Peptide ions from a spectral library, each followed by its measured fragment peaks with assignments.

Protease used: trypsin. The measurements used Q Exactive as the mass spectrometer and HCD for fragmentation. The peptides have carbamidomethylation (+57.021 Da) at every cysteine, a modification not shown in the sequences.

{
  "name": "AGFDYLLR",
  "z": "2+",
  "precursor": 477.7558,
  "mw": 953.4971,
  "peak_list": {"110.072": 2, "112.087": [1, "imm(R-NH3)"], "120.081": [100, "imm(F)"], "129.066": [9, "b2"], "129.102": 4, "130.086": 2, "136.076": [10, "imm(Y)"], "147.113": 4, "156.113": 2, "158.092": [2, "y1-NH3"], "159.091": 1, "167.056": 2, "175.118": [21, "y1"], "177.102": [14, "internal-GF-CO"], "199.179": [2, "internal-LL-CO"], "205.097": [4, "internal-GF"], "208.030": 3, "208.052": 3, "213.161": 2, "217.097": 5, "226.042": 2, "227.175": [2, "internal-LL"], "231.114": 1, "231.167": 2, "235.109": [6, "internal-FD-CO"], "239.095": 2, "249.161": [2, "internal-YL-CO"], "251.103": [2, "internal-DY-CO"], "263.102": [10, "internal-FD"], "271.175": [7, "y2-NH3"], "276.133": [3, "b3"], "277.154": [2, "internal-YL"], "279.097": [4, "internal-DY"], "287.054": 4, "288.201": [12, "y2"], "299.060": 2, "320.124": [4, "internal-GFD"], "355.070": 2, "392.182": [4, "internal-DYL"], "401.286": [14, "y3"], "416.259": 2, "426.166": [2, "internal-FDY"], "437.113": 2, "564.349": [48, "y4"], "661.366": [2, "y5-H2O"], "662.353": [2, "y5-NH3"], "679.376": [50, "y5"], "736.174": 1, "826.451": [8, "y6"], "883.468": [16, "y7"]}
}
Est. probability: 0.99

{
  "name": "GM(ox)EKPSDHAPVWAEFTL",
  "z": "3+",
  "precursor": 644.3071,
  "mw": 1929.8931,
  "peak_list": {"110.072": [11, "imm(H)"], "120.081": [43, "imm(F)"], "124.040": 5, "129.102": 6, "130.066": 5, "132.102": [14, "y1"], "136.076": 6, "141.102": 39, "157.134": 6, "159.091": [8, "imm(W)"], "169.097": 72, "169.133": 40, "171.112": 5, "175.119": 8, "185.128": 8, "188.038": 6, "197.128": 29, "199.181": 5, "205.064": [7, "b2"], "207.955": 6, "215.138": [7, "y2-H2O"], "221.128": 6, "233.149": [23, "y2"], "240.134": 10, "240.170": 6, "249.123": 6, "250.154": 10, "268.165": 75, "311.207": 15, "319.172": 7, "339.202": 52, "353.257": 10, "381.250": 19, "383.207": 4, "390.209": 9, "407.266": 5, "424.292": 19, "435.693": 6, "449.688": [8, "b8++"], "452.287": 20, "454.247": 6, "461.246": 19, "485.207": [9, "b9++"], "494.332": 6, "508.216": 5, "537.371": 5, "565.371": 4, "583.275": [13, "b11++"], "608.313": 58, "608.844": 8, "662.314": 5, "676.303": [9, "b12++"], "679.827": 5, "704.335": 4, "711.829": [11, "b13++"], "723.340": 79, "744.346": 6, "761.311": [5, "b7"], "776.343": [12, "b14++"], "836.424": 100, "949.509": 66, "969.406": [7, "b9"], "1020.545": 91, "1119.612": 33}
}
Est. probability: 0.99

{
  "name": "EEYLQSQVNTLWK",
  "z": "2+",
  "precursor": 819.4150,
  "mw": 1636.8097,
  "peak_list": {"110.072": 11, "120.081": 26, "129.102": [8, "y1-H2O"], "130.086": [7, "y1-NH3"], "133.043": 5, "136.075": [100, "imm(Y)"], "147.113": [10, "y1"], "148.060": 9, "153.102": 6, "159.092": [8, "imm(W)"], "174.055": 5, "175.119": 8, "181.097": 8, "200.139": 22, "207.901": 5, "216.098": 7, "228.133": 18, "231.097": [10, "a2"], "241.082": [9, "b2-H2O"], "242.150": 6, "245.095": 38, "249.160": 9, "251.102": 9, "259.092": [33, "b2"], "277.155": 6, "283.140": 5, "293.113": 5, "308.105": 6, "311.124": 27, "332.127": 8, "333.191": [16, "y2"], "375.202": 21, "376.151": 7, "383.154": 10, "396.223": 6, "404.145": [17, "b3-H2O"], "408.099": 5, "416.159": 5, "420.132": 6, "422.153": [14, "b3"], "429.144": 8, "447.154": 45, "518.213": 7, "535.237": [7, "b4"], "543.293": [5, "y9-H2O++"], "546.220": 7, "582.221": 10, "610.219": 11, "661.368": [12, "y5"], "675.257": 5, "693.271": 21, "739.267": 5, "757.268": 36, "760.432": [8, "y6"], "782.296": 5, "785.402": 15, "881.361": 5, "950.462": 8, "951.458": 9, "975.524": [23, "y8"], "1052.518": 9, "1086.576": 10, "1103.575": [12, "y9"], "1216.644": [8, "y10"]}
}
Est. probability: 0.99